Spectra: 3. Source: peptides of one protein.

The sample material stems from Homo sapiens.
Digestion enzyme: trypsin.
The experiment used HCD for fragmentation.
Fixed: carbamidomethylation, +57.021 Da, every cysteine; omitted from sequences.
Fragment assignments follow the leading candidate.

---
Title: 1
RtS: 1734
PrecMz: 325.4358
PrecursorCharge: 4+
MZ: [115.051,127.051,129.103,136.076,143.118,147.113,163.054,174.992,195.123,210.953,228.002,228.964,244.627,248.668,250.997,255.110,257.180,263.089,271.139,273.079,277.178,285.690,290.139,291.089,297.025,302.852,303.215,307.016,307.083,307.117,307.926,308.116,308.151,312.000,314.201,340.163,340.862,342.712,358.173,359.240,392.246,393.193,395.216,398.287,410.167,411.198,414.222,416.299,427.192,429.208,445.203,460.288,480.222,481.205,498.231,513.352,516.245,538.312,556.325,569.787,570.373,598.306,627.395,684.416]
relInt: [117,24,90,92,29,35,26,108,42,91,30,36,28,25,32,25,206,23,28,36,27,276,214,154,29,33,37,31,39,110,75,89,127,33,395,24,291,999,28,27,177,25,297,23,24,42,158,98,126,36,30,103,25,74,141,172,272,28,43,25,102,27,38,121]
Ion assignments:
m/z 115.051: internal GG
m/z 129.103: y1-H2O
m/z 147.113: y1
m/z 248.668: y4-NH3++
m/z 257.180: y4++
m/z 271.139: internal VGGG
m/z 277.178: y5-NH3++
m/z 285.690: y5++
m/z 303.215: y2
m/z 314.201: y6++
m/z 340.163: b4-H2O
m/z 342.712: y7++
m/z 358.173: b4
m/z 392.246: y8++
m/z 398.287: y3-H2O
m/z 416.299: y3
m/z 427.192: b5-H2O
m/z 445.203: b5
m/z 498.231: b6-H2O
m/z 513.352: y4
m/z 516.245: b6
m/z 570.373: y5
m/z 627.395: y6
m/z 684.416: y7
Possible identities: {"DKGGSAVGGGPLRK": "almost certain"}

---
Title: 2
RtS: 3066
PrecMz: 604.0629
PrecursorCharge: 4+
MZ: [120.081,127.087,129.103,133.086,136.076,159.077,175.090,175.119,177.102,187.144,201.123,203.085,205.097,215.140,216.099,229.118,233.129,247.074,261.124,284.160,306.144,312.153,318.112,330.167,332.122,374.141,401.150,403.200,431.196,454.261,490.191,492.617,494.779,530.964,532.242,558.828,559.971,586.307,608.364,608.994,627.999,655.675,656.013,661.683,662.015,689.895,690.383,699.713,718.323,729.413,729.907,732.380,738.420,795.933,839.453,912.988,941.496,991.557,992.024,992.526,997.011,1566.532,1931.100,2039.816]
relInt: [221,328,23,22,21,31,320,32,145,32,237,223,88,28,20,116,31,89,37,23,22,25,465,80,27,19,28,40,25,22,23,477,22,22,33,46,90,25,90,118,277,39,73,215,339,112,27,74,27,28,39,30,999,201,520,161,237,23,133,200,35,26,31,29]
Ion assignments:
m/z 120.081: immonium F
m/z 136.076: immonium Y
m/z 159.077: internal TG
m/z 175.090: a2
m/z 175.119: y1
m/z 177.102: internal GF-CO
m/z 187.144: internal LT-CO
m/z 201.123: internal SL
m/z 203.085: b2
m/z 205.097: internal GF
m/z 215.140: internal LT
m/z 229.118: internal DL
m/z 233.129: internal PY-CO
m/z 247.074: internal MD
m/z 261.124: internal PY
m/z 306.144: internal TGF
m/z 312.153: internal DLT-H2O
m/z 318.112: b3
m/z 330.167: internal DLT
m/z 403.200: a4
m/z 431.196: b4
m/z 492.617: y13+++
m/z 494.779: y9++
m/z 530.964: y14+++
m/z 532.242: b5
m/z 558.828: y10++
m/z 559.971: y15+++
m/z 586.307: y5-H2O
m/z 608.364: y11++
m/z 608.994: y16+++
m/z 627.999: y17+++
m/z 661.683: y18+++
m/z 662.015: y18+++ isotope
m/z 689.895: y12++
m/z 718.323: b7-H2O
m/z 729.413: y13-H2O++
m/z 729.907: y13-NH3++
m/z 738.420: y13++
m/z 795.933: y14++
m/z 839.453: y15++
m/z 912.988: y16++
m/z 941.496: y17++
m/z 992.024: y18++
m/z 992.526: y18++ isotope
Possible identities: {"AMDLTGFSDPYVKASLISEGRR": "almost certain"}

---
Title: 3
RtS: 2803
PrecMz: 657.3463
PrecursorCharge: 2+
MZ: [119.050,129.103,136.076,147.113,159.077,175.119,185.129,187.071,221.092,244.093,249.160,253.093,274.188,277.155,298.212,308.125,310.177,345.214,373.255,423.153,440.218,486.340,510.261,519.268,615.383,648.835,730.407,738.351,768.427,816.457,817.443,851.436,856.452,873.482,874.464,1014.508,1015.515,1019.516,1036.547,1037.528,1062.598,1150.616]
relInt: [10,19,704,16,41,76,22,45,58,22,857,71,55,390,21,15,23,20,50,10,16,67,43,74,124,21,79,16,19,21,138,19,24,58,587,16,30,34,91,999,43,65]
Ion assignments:
m/z 136.076: immonium Y
m/z 175.119: y1
m/z 221.092: internal YG
m/z 249.160: a2
m/z 274.188: y2
m/z 277.155: b2
m/z 308.125: internal YGS
m/z 373.255: y3
m/z 423.153: internal YGSD
m/z 440.218: b3
m/z 486.340: y4
m/z 510.261: y9-H2O++
m/z 519.268: y9++
m/z 615.383: y5
m/z 730.407: y6
m/z 817.443: y7
m/z 856.452: y8-H2O
m/z 874.464: y8
m/z 1019.516: y9-H2O
m/z 1037.528: y9
m/z 1150.616: y10
Possible identities: {"YLYGSDQ(deam)LVVR": "almost certain"}

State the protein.
Synaptotagmin-3 (SYT3, Q9BQG1).

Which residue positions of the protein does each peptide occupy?
DKGGSAVGGGPLRK (85-98), YLYGSDQLVVR (309-319), AMDLTGFSDPYVKASLISEGRR (460-481).

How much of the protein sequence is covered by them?
That is 47 of 590 residues, so 8%.